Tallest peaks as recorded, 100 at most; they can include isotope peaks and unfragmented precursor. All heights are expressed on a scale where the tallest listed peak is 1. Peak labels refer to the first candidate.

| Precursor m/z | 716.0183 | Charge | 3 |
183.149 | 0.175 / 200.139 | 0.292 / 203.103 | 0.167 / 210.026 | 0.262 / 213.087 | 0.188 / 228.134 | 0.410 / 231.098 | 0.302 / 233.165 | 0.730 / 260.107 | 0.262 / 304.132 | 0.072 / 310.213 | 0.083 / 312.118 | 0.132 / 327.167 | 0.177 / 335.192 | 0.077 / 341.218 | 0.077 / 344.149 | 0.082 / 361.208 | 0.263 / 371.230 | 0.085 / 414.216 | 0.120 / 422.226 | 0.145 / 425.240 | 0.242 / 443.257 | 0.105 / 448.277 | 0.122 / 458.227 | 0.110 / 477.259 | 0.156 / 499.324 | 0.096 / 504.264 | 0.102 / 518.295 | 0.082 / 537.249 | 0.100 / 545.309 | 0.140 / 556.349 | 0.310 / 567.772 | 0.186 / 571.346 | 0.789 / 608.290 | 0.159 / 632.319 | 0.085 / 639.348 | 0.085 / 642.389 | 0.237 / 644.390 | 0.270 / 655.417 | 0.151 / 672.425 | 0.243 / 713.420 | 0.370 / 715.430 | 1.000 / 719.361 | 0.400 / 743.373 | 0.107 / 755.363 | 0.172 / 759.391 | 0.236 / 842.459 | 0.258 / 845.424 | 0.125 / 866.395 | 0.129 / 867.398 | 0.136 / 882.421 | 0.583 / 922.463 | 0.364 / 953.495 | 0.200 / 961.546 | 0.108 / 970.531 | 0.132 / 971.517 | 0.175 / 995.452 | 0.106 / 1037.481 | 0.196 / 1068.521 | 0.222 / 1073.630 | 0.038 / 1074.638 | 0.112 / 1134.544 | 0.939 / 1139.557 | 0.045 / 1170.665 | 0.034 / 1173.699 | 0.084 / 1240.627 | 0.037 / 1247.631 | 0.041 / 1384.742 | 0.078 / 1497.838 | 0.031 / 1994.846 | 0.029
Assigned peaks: a2 = 203.103, b2-H2O = 213.087, b2 = 231.098, y3-H2O = 371.230, b4 = 458.227, y4 = 504.264, y5 = 632.319, y6 = 719.361, b6 = 743.373, y7 = 882.421, y9 = 1068.521, y10 = 1139.557
Candidate: TEVQWVTYASVYSQDELK
Chance of being right: 99%
PTMs: none | Backbone bonds with an ion: 9 of 17 | Protein: EGF-like domain-containing protein (LOC106606371, A0A1S3S0Q1) | Precursor neutral mass: 2145.033 Da | Order not fixed by the main ion series: T1-E2, V3-Q4, W5-V6, T7-Y8, S10-V11, D15-K18

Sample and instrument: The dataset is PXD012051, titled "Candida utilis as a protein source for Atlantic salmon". Species sampled: Salmo salar. Conditions of this sample: material: blood plasma. Proteins were digested with trypsin. Instrument = Q Exactive.